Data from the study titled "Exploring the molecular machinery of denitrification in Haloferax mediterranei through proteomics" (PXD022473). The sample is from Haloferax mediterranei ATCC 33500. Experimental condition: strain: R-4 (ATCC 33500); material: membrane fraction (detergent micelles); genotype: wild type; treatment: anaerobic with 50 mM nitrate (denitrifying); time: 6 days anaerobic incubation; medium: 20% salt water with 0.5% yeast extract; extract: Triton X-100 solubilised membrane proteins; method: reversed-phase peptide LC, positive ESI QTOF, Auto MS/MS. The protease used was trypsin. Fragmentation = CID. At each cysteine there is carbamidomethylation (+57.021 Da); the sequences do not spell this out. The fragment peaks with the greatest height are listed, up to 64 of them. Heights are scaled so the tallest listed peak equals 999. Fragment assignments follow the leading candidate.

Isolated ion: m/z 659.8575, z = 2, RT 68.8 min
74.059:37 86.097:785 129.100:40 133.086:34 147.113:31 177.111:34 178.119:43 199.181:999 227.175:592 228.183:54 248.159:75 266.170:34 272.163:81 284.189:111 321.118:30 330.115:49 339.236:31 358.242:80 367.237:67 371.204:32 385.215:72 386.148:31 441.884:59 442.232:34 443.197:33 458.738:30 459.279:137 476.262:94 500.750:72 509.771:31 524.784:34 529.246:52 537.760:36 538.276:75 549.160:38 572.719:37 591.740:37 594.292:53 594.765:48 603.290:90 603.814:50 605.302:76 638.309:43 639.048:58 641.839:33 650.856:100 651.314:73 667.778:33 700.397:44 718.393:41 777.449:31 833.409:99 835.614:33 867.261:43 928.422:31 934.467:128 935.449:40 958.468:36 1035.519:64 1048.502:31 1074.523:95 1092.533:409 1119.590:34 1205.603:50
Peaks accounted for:
y1	147.11
y2	248.16
y4	476.26
y5	605.30
y6	718.39
y7	833.41
y8	934.47
y9	1035.52
y10	1092.53
y11	1205.60
b2	227.18
b9	958.47
y1-H2O	129.10
y6-H2O	700.40
y8-H2O(2+)	458.74
y10-H2O	1074.52
y10-H2O(2+)	537.76
b4-H2O	367.24
a2	199.18
prec-H2O(2+)	650.86
imm. T	74.06
imm. L/I	86.10
Possible sequences:
- ILGTTDLEDLTK	almost certain
Mass error: -1.8 ppm | Explained intensity: 65% | Backbone bonds with an ion: 11 of 11 | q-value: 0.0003 | Species: Haloferax mediterranei | Precursor neutral mass: 1317.700 Da